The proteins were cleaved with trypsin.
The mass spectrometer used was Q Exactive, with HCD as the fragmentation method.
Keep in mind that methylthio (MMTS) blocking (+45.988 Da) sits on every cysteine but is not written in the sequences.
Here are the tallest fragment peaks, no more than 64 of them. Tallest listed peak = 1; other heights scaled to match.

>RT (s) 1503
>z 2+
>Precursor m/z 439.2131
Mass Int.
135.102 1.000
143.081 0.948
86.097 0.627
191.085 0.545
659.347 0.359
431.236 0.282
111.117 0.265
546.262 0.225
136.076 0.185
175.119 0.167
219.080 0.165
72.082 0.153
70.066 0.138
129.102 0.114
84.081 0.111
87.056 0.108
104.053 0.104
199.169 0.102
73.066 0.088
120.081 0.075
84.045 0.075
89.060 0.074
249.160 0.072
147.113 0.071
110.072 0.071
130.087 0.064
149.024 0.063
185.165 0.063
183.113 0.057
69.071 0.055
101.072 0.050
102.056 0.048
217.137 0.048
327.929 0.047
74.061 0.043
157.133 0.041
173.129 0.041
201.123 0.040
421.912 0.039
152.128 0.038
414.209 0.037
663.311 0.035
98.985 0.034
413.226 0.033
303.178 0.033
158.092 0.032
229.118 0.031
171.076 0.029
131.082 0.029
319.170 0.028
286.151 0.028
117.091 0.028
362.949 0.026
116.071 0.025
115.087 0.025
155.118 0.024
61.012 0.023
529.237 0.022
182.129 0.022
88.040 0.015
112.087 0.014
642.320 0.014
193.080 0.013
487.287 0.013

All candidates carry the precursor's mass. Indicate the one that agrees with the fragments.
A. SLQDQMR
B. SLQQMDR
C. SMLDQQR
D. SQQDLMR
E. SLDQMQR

C

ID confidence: 0.99
Peak identities: immonium L/I 86.097 | a2 191.085 | y5 659.347 | y3 431.236 | y4 546.262 | y1 175.119 | b2 219.080 | immonium M 104.053 | immonium Q-NH3 84.045 | immonium Q 101.072 | y3-NH3 414.209 | y3-H2O 413.226 | y2 303.178 | y1-NH3 158.092 | y2-NH3 286.151 | y4-NH3 529.237 | immonium D 88.040 | immonium R-NH3 112.087 | y5-NH3 642.320